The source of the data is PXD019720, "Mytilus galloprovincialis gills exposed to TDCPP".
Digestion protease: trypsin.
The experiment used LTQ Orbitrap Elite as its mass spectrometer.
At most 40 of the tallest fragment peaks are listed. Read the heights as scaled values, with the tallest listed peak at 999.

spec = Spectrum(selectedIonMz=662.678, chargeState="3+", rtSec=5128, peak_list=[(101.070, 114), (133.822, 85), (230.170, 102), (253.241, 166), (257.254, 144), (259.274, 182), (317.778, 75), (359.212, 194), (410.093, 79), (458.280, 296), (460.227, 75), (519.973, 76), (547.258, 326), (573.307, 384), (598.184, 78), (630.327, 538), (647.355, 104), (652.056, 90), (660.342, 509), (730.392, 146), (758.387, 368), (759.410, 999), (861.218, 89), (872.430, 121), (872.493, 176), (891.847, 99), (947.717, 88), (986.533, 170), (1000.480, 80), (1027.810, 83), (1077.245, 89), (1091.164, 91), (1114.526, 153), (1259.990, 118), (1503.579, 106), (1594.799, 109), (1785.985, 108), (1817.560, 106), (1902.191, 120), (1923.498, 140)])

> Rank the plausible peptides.
(tmt)-EVN(deam)GQNQNIVISGNNR
Reliability: high
Other contenders: none

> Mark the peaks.
imm(Q) at 101.070 | intact tag at 230.170 | b1 at 359.212 | b2 at 458.280 | y4 at 460.227 | y5 at 547.258 | b3 at 573.307 | b4 at 630.327 | y6 at 660.342 | a5 at 730.392 | b5 at 758.387 | y7 at 759.410 | b6 at 872.430 | y8 at 872.493 | y9 at 986.533 | b7 at 1000.480 | b8 at 1114.526

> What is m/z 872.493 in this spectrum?
You are looking at y8 at m/z 872.493, which corresponds to the last 8 residues (IVISGNNR), charge 1+.

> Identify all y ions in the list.
y4, y5, y6, y7, y8 and y9.

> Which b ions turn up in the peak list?
b1, b2, b3, b4, b5, b6, b7 and b8.